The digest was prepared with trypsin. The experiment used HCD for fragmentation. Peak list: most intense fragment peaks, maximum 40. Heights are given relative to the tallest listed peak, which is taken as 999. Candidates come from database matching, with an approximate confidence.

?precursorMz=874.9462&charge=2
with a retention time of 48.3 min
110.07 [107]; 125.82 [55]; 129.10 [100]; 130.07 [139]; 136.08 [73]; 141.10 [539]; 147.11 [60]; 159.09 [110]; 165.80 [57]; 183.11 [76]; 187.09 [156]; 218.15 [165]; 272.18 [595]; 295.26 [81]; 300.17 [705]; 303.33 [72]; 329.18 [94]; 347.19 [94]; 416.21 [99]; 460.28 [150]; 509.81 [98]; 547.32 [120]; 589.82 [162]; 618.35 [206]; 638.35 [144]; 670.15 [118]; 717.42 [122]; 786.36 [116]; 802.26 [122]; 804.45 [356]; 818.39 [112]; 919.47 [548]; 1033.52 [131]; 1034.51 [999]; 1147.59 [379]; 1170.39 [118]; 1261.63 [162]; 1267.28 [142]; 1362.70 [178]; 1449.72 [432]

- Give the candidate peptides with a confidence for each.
  LWSTNLDN[+0.9840]SVASIEAK [very strong]

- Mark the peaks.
  y1-H2O at 129.10, y1 at 147.11, W immonium at 159.09, y2 at 218.15, a2 at 272.18, b2 at 300.17, y3-H2O at 329.18, y3 at 347.19, int(STNL) at 416.21, y4 at 460.28, y5 at 547.32, y6 at 618.35, y7 at 717.42, y8 at 804.45, y15(2+) at 818.39, y9 at 919.47, y10 at 1034.51, y11 at 1147.59, y12 at 1261.63, y13 at 1362.70, y14 at 1449.72

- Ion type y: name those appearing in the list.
  y1, y2, y3, y4, y5, y6, y7, y8, y9, y10, y11, y12, y13, y14 and y15.